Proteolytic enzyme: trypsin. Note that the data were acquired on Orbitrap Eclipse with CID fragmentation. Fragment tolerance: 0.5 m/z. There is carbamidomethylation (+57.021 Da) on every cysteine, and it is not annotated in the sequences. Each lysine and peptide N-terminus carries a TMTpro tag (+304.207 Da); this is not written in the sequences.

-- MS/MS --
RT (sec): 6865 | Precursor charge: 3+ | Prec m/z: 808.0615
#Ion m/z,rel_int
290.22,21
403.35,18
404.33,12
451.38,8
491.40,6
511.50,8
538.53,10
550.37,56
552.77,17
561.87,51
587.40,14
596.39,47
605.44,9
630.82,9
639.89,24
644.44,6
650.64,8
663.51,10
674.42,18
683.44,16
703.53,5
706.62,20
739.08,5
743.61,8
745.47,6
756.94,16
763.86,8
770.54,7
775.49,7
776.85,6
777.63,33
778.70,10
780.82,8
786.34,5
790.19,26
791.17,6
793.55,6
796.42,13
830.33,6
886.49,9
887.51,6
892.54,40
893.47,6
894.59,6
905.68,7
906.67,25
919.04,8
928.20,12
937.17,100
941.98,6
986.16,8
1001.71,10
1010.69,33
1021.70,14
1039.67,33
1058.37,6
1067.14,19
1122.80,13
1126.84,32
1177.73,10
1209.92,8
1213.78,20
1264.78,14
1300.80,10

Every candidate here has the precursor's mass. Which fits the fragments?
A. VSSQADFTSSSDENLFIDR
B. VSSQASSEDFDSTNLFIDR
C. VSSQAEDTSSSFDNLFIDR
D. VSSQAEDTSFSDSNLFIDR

VSSQAEDTSSSFDNLFIDR, choice C.

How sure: 0.99
Interpreted peaks: 290.22 y_2, 403.35 y_3, 491.40 b_2, 550.37 y_4, 596.39 b_9-H2O²⁺, 605.44 b_9²⁺, 663.51 y_5, 706.62 b_4, 777.63 y_6 or b_5, 892.54 y_7, 893.47 y_7 isotope, 906.67 b_6, 928.20 b_15-H2O²⁺, 937.17 b_15²⁺, 1021.70 b_7, 1039.67 y_8, 1058.37 b_17-H2O²⁺, 1067.14 b_17²⁺, 1122.80 b_8, 1126.84 y_9, 1213.78 y_10, 1300.80 y_11